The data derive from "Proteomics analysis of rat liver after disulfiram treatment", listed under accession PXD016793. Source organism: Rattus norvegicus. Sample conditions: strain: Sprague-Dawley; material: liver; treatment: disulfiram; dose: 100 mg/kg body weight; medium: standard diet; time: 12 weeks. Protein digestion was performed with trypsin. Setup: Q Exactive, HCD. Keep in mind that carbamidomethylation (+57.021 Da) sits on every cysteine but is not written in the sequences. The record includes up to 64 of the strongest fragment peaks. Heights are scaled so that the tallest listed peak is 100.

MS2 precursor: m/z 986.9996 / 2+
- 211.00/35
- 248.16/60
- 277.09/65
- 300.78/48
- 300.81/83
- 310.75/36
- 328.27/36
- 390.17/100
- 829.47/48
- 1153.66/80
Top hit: M[Oxidation]EIATEEPLNPIKQDTK
P(correct): 0.90
Other possibilities: none in contention
Modifications: oxidation on M1
Calculated monoisotopic mass: 1971.9823 Da
Observed mass: 1971.985 Da
Peak assignments:
  248.16 y2
  277.09 b2
  390.17 b3
  829.47 y7
  1153.66 y10